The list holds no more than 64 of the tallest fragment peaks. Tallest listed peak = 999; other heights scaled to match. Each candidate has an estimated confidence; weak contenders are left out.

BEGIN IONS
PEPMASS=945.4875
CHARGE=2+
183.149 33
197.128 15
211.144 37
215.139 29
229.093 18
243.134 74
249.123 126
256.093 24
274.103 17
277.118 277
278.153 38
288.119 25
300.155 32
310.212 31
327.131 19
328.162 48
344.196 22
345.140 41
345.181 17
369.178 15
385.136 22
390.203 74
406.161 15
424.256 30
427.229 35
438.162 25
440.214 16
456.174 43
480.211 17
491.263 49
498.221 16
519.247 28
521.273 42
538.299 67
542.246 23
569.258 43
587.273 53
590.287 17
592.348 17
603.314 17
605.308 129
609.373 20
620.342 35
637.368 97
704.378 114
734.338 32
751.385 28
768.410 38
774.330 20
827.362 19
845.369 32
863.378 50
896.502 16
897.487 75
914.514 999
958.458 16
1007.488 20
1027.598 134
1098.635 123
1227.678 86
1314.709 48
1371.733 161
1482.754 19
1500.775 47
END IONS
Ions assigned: 914.51 [y_8], 277.12 [b_2], 1371.73 [y_13], 1027.60 [y_9], 605.31 [y_5], 249.12 [a_2], 1098.64 [y_10], 704.38 [y_6], 637.37 [PIVNNV internal], 1227.68 [y_11], 897.49 [y_8-NH3], 390.20 [b_3], 243.13 [EL internal], 538.30 [PIVNN internal], 863.38 [b_8], 491.26 [y_4], 328.16 [VNN internal], 1314.71 [y_12], 1500.78 [y_14], 345.14 [GSEA internal], 278.15 [y_2], 211.14 [IP internal], 427.23 [VNNV internal], 183.15 [IP-CO internal], 300.16 [LEG internal], 845.37 [b_8-H2O], 310.21 [PIV internal], 424.26 [PIVN internal], 215.14 [EL-CO internal], 519.25 [b_4], 288.12 [SEA internal], 256.09 [EGS-H2O internal], 774.33 [b_7-H2O], 1482.75 [y_14-H2O], 229.09 [NN internal], 274.10 [EGS internal], 958.46 [b_9-H2O]
Peptide matches:
#1 FELEGSEAIPIVNNVMK (0.99)
Elemental formula: C84H136N20O27S | Explained intensity: 83% | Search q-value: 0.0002 | Protein match: U3 small nucleolar RNA-associated protein 10 (UTP10, P42945)

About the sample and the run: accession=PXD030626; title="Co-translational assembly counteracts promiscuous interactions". The sample under study is from Saccharomyces cerevisiae. Conditions of this sample: material: affinity pull-down eluate. Peptides were generated by digestion with trypsin. Run on Orbitrap Fusion Lumos. Charge deconvolution was applied to those fragments whose charge was readable.